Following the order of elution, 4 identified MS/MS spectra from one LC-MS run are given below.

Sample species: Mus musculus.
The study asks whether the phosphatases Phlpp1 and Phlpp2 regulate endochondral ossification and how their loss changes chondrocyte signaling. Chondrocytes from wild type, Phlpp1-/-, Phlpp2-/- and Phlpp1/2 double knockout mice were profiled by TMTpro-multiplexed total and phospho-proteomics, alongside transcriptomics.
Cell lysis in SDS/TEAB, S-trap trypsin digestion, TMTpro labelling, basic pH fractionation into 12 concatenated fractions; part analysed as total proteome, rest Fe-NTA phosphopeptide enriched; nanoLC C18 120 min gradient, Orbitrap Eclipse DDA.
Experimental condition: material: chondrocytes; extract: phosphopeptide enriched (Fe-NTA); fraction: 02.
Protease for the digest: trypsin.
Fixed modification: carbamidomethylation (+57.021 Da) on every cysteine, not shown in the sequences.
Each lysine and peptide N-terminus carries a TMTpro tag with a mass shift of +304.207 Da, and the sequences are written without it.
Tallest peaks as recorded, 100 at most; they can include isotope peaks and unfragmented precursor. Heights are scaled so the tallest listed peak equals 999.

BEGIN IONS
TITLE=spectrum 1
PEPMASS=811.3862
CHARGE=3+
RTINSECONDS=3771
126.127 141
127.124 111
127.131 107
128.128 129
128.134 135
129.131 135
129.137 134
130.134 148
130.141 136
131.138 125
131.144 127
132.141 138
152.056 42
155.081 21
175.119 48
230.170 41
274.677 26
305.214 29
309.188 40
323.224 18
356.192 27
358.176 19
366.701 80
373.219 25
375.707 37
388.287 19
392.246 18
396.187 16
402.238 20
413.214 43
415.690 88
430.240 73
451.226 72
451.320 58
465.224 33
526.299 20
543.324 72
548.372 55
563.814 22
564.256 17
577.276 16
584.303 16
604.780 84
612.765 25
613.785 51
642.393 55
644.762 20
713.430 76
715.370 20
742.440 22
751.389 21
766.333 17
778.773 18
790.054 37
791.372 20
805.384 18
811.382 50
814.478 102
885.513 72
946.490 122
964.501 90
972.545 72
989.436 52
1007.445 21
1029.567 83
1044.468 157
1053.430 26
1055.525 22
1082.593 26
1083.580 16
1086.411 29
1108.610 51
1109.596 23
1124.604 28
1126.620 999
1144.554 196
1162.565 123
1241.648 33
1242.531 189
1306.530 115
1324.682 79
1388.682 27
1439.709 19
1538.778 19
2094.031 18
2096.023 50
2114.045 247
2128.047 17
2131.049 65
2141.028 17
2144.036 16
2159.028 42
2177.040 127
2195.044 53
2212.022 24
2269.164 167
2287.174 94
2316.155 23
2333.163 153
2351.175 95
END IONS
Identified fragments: y12 at 1126.620, b8-CH4SO at 1242.531, b6 at 1044.468, reporter ion at 130.134, reporter ion at 126.127, reporter ion at 132.141, reporter ion at 130.141, reporter ion at 128.134, reporter ion at 129.131, reporter ion at 129.137, reporter ion at 128.128, reporter ion at 131.144, reporter ion at 131.138, b6-H3PO4 at 946.490, b8 at 1306.530, reporter ion at 127.124, reporter ion at 127.131, y8 at 814.478, b4 2+ at 415.690, b8-H3PO4 2+ at 604.780, y11 at 1029.567, b4-H3PO4 2+ at 366.701, y14-CH4SO at 1324.682, y7 at 713.430, y4 at 430.240, y9 at 885.513, y5 at 543.324, y10 at 972.545, y6 at 642.393, y12-H2O at 1108.610, parent 3+ at 811.382, y1 at 175.119, y4-NH3 at 413.214, b3-H3PO4 2+ at 309.188, parent-CH4SO 3+ at 790.054, b5 2+ at 465.224, y13 at 1241.648, tag ion at 305.214, y3-NH3 at 356.192, y14 at 1388.682, b2 2+ at 274.677, y3 at 373.219, y12-NH3 at 1109.596, y12 2+ at 563.814, int PG at 155.081, y5-NH3 at 526.299, b8-H2O 2+ at 644.762, b3 2+ at 358.176, y16-CH4SO at 1538.778, y15-CH4SO at 1439.709, b1 at 392.246, parent-H2O 3+ at 805.384
First choice: SRS(ph)DVDM(ox)DPGSATAVLGPTR - secure, 98%
Error: -0.3 ppm; Measured neutral mass: 2431.137 Da

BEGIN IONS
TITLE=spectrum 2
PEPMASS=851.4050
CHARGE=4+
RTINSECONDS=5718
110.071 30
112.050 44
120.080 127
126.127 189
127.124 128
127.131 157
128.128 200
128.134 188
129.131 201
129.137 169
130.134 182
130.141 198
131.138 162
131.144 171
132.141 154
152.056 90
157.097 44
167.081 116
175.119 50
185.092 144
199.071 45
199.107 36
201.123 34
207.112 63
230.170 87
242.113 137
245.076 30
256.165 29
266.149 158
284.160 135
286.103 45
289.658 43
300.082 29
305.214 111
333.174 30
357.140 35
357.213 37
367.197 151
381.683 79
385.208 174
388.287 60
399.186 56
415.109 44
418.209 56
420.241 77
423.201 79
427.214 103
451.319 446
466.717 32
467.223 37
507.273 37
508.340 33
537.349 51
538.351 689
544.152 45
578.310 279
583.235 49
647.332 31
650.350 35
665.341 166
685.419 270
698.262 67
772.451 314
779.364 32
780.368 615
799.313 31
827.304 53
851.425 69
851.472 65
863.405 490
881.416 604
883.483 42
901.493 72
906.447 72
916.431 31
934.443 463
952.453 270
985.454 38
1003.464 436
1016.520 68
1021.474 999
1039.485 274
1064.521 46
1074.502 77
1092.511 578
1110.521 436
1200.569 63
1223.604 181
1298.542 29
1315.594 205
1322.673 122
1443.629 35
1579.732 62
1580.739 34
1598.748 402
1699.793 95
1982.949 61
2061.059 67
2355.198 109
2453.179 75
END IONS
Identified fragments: b8-H2O at 1021.474, y2 at 538.351, b5 at 780.368, b6 at 881.416, b9-H2O at 1092.511, b6-H2O at 863.405, b7-H2O at 934.443, y1 at 451.319, b9 at 1110.521, y12-H3PO4 at 1598.748, y4 at 772.451, b3 at 578.310, b8 at 1039.485, y3 at 685.419, b7 at 952.453, y9-H3PO4 at 1315.594, reporter ion at 129.131, reporter ion at 128.128, reporter ion at 130.141, reporter ion at 126.127, reporter ion at 128.134, reporter ion at 130.134, b10 at 1223.604, int PSVT at 385.208, reporter ion at 131.144, reporter ion at 129.137, b4 at 665.341, reporter ion at 131.138, int VPS-H2O at 266.149, reporter ion at 127.131, reporter ion at 132.141, int PS at 185.092, int VPS at 284.160, reporter ion at 127.124, F immonium at 120.080, b11 at 1322.673, int PS-H2O at 167.081, tag ion at 305.214, y13-H3PO4 at 1699.793, b1 at 420.241, y5 at 901.493, y6 at 1016.520, y8-H3PO4 at 1200.569, y16-H3PO4 at 1982.949, int PSVD at 399.186, int PS-CO at 157.097, y5-H2O at 883.483, b2 at 507.273, int TP at 199.107, int VT at 201.123, b4-H2O at 647.332, int DE at 245.076, y8 at 1298.542
First choice: DSASDTASAIVPSVTPSVDS(ph)DDESFSK - secure, 99%
Error: +0.4 ppm; Organism: Mus musculus; Measured neutral mass: 3401.591 Da

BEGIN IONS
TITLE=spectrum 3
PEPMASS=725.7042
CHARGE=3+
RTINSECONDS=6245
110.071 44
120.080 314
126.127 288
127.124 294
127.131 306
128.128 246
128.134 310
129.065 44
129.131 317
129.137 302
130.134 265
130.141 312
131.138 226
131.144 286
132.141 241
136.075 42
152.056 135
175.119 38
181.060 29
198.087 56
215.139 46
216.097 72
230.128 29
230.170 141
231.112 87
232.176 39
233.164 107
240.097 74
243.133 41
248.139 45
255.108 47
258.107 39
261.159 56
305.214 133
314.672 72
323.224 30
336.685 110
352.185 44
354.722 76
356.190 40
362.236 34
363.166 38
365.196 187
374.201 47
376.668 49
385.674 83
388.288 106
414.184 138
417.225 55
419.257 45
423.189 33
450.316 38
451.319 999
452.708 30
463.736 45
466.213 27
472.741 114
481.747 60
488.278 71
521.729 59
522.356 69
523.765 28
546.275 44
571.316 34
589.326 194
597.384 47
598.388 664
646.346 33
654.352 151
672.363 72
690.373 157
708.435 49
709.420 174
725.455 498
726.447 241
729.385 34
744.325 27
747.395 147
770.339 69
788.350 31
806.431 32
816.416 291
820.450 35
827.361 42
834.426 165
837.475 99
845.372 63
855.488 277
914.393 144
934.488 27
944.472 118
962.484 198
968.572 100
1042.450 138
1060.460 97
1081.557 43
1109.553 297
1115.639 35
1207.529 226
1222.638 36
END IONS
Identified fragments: y1 at 451.319, y2 at 598.388, reporter ion at 129.131, F immonium at 120.080, reporter ion at 130.141, reporter ion at 128.134, reporter ion at 127.131, reporter ion at 129.137, b9-H3PO4 at 1109.553, reporter ion at 127.124, reporter ion at 126.127, reporter ion at 131.144, y4 at 855.488, reporter ion at 130.134, reporter ion at 128.128, reporter ion at 132.141, reporter ion at 131.138, b9 at 1207.529, b8-H3PO4 at 962.484, b4-H3PO4 at 589.326, y3-NH3 at 709.420, b7-H3PO4 at 834.426, b5-H3PO4 at 690.373, b6-H3PO4 at 747.395, b7-H2O at 914.393, b8-H2O at 1042.450, tag ion at 305.214, int FL-CO at 233.164, y5 at 968.572, y4-H2O at 837.475, b8 at 1060.460, int EQ-H2O at 240.097, int SQ at 216.097, b3-H3PO4 at 488.278, b5-H2O at 770.339, b6 at 845.372, int FL at 261.159, int SQ-H2O at 198.087, y3-H2O at 708.435, int LE-CO at 215.139, b2 at 419.257, b6-H2O at 827.361, int LE at 243.133, int EQ at 258.107, int SQF at 363.166, b10-H3PO4 at 1222.638, y6 at 1115.639, b1 at 362.236, b5 at 788.350
First choice: GGS(ph)TTGSQFLEQFK - probable, 95%; alternatively GGST(ph)TGSQFLEQFK - outside chance, 5%
The doubt is over which residue is modified.
Error: +0.1 ppm; Measured neutral mass: 2174.091 Da

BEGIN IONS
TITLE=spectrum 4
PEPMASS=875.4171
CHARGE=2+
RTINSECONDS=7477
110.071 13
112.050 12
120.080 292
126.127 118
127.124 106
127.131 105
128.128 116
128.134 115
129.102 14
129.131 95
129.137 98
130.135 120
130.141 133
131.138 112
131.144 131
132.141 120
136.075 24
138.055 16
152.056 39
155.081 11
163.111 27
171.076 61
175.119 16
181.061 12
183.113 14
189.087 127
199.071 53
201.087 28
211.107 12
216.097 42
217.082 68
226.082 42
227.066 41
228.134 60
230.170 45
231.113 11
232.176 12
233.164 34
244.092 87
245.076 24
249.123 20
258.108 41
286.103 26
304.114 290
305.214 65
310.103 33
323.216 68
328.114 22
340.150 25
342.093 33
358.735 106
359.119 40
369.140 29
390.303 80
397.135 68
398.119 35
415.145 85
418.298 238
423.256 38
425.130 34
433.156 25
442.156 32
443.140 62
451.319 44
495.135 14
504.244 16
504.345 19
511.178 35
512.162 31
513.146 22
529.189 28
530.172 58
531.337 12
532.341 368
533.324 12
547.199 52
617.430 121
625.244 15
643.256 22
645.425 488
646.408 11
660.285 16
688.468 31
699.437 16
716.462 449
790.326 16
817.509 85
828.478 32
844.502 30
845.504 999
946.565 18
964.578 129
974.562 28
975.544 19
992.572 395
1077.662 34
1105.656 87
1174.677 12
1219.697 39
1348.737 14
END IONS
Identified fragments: b5 at 845.504, b3 at 645.425, b4 at 716.462, b6 at 992.572, b2 at 532.341, F immonium at 120.080, y3-H3PO4 at 304.114, b1 at 418.298, reporter ion at 130.141, reporter ion at 131.144, a6 at 964.578, y2-H3PO4 at 189.087, a3 at 617.430, reporter ion at 130.135, reporter ion at 132.141, reporter ion at 126.127, reporter ion at 128.128, reporter ion at 128.134, reporter ion at 131.138, reporter ion at 127.124, reporter ion at 127.131, reporter ion at 129.137, reporter ion at 129.131, b7 at 1105.656, int NE at 244.092, a5 at 817.509, a1 at 390.303, int ED-CO at 217.082, tag ion at 305.214, int NL at 228.134, y5-H3PO4 at 547.199, int NE-H2O at 226.082, int NE-CO at 216.097, int ED-H2O at 227.066, int NED at 359.119, b8 at 1219.697, a7 at 1077.662, b5-NH3 at 828.478, a4 at 688.468, int AE at 201.087, b6-H2O at 974.562, y4-H3PO4 at 433.156, int ED at 245.076, a2 at 504.345, b6-NH3 at 975.544, b4-NH3 at 699.437, int EFLN at 504.244, y6-H3PO4 at 660.285, b9 at 1348.737
First choice: LNLAEFLNEDT(ph)S - probable, 85%; alternatively LNLAEFLNEDTS(ph) - outside chance, 15%
The doubt is over which residue is modified.
Error: +0.1 ppm; Organism: Mus musculus; Measured neutral mass: 1748.820 Da